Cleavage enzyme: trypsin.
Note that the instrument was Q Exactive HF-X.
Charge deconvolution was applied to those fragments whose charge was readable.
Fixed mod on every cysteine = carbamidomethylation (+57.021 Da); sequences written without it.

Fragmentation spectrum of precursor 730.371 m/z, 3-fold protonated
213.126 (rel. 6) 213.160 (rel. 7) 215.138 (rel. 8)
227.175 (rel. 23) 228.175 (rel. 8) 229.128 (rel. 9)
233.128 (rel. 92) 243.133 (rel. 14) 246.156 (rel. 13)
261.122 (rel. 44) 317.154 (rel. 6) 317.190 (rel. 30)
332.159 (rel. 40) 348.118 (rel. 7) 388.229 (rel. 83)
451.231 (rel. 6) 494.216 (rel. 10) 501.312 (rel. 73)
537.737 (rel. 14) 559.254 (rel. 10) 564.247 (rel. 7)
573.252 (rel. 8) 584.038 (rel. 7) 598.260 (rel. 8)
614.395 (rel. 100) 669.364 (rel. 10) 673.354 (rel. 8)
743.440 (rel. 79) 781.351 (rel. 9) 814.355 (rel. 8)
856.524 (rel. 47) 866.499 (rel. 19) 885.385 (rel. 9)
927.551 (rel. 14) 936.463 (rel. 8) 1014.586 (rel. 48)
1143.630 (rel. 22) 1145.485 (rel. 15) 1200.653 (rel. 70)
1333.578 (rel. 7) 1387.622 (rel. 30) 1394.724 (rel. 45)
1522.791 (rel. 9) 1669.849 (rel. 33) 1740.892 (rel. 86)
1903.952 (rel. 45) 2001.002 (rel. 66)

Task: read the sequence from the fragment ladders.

For the precursor at m/z 730.371 in charge state 3+, the neutral mass is 2188.091 Da.

For the y series, read from the C-terminus and start from water plus a proton (19.018):
y2 246.156: +227.138 = maybe A + R, or L/I + N, or Q + V; order not shown
y3 317.190: +71.034 = A
y4 388.229: +71.039 = A
y5 501.312: +113.083 = L/I
y6 614.395: +113.083 = L/I
y7 743.440: +129.045 = E
y8 856.524: +113.084 = L/I
y9 927.551: +71.027 = A
y10 1014.586: +87.035 = S
y11 1143.630: +129.044 = E
y12 1200.653: +57.023 = G
y14 1394.724: +194.071 = maybe G + H; order not shown
y15 1522.791: +128.067 = Q
y16 1669.849: +147.058 = F
y17 1740.892: +71.043 = A
y18 1903.952: +163.060 = Y
y19 2001.002: +97.050 = P
Mass difference, last y ion to MH+: 188.10 = maybe S + T; order not shown

Result: [188.10]PYAFQ[194.071]GESALELLAA[227.138], incomplete where a mass is shown. L is written for L/I.

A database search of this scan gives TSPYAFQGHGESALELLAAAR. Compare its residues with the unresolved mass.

TS accounts for the 188.10 gap (calc. 188.080).
GH accounts for the 194.071 gap (calc. 194.080).
AR accounts for the 227.138 gap (calc. 227.138).
Whole peptide: calculated 2188.091 Da, measured 2188.091.

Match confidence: 99%
Explained peaks:
246.16: y2+
317.19: y3+
388.23: y4+
501.31: y5+
614.40: y6+
743.44: y7+
856.52: y8+
927.55: y9+
1014.59: y10+
1143.63: y11+
1200.65: y12+
669.36: y13++
1394.72: y14+
1522.79: y15+
1669.85: y16+
1740.89: y17+
1903.95: y18+
2001.00: y19+
1333.58: b13+
229.13: y2-NH3+
215.14: internal-LE-CO
227.18: internal-LL
233.13: internal-PY-CO
243.13: internal-LE
261.12: internal-PY
332.16: internal-PYA